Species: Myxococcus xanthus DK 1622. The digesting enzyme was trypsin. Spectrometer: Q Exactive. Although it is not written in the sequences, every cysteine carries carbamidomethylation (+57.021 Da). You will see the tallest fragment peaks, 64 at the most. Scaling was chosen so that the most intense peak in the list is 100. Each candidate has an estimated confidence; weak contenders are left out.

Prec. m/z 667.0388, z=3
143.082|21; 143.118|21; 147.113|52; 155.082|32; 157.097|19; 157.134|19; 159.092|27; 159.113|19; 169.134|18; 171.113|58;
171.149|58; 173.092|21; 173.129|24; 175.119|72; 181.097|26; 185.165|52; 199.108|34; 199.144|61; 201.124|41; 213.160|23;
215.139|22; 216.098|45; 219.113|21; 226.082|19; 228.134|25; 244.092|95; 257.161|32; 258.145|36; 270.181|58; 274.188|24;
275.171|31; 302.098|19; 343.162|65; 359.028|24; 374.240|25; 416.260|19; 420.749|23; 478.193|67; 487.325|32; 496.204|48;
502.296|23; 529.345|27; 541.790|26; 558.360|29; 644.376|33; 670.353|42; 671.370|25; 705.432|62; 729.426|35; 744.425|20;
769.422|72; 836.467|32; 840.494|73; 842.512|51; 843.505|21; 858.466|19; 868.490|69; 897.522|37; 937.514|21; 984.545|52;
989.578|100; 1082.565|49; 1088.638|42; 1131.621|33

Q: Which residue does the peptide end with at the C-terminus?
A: R, that is, arginine.

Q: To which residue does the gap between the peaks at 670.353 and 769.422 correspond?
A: The two peaks differ by 99.069; this matches valine (V), residue mass 99.068.

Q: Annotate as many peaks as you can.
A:
mz,ion
175.119,y1
257.161,y2-NH3
274.188,y2
416.260,y4
420.749,y8 2+
529.345,y5
644.376,y6
670.353,b6
769.422,b7
840.494,y8
868.490,b8
897.522,y9
984.545,y10
1131.621,y11

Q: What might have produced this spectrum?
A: GRVEVEVVFSGPVDIAAVR
Match confidence: 99%

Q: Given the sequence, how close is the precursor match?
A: The m/z calculates to 667.0372, so the error is +2.4 ppm.

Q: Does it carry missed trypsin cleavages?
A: Yes, 1: after R2.